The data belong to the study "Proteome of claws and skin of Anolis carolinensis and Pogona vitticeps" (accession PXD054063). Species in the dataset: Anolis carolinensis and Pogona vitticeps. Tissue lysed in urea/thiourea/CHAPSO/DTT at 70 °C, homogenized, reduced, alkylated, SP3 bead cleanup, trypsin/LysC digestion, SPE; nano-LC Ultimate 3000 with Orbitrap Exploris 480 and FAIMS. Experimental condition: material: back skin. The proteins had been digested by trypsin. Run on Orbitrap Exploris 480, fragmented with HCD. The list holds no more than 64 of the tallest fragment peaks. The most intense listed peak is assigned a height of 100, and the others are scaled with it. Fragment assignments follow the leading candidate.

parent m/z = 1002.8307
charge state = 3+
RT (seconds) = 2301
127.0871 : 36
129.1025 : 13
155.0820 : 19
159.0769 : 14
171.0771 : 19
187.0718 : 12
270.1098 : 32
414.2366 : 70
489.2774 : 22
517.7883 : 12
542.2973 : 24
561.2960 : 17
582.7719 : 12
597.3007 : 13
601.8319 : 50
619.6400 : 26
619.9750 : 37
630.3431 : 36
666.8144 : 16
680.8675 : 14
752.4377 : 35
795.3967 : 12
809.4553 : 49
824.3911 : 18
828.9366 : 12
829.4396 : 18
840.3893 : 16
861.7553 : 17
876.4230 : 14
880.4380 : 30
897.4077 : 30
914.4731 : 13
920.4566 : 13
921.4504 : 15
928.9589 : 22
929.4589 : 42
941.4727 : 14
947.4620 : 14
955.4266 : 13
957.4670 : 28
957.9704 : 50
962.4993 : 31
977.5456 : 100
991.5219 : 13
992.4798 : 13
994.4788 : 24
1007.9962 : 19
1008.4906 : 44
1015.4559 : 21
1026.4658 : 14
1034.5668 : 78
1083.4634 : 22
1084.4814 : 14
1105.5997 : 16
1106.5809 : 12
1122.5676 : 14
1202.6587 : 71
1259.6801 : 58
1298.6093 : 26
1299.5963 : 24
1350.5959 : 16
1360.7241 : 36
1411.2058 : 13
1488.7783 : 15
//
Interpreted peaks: y4+ 414.2366, y6+ +GA 542.2973, y8+ +PI 752.4377, y9+ +G 809.4553, y11+ +PA 977.5456, y11++ 489.2774, y12+ +G 1034.5668, y12++ 517.7883, y13+ +A 1105.5997, y14+ +P 1202.6587, y14++ 601.8319, y15+ +G 1259.6801, y15++ 630.3431, y16+ +T 1360.7241, y16++ 680.8675, y18+ +GA 1488.7783, y20++ +PA 828.9366, y23++ +PP(ox)G 962.4993, b2+ +GE 187.0718, b10+ 840.3893, b11+ +D 955.4266, b12+ +A 1026.4658, b13+ +G 1083.4634, b16+ +PP(ox)G 1350.5959, b25++ 1015.4559, y1-H2O+ 129.1025, a2+ 159.0769, int(PG-CO) 127.0871, int(PG) 155.0820, int(P(ox)G) 171.0771, int(PGD) 270.1098, y20++ isotope 829.4396
Rank 1: GEPGDAGAKGDAGPP(ox)GPAGATGPAGPAGPIGAP(ox)GPK
ID confidence: 35%
Neutral mass: 3005.470 Da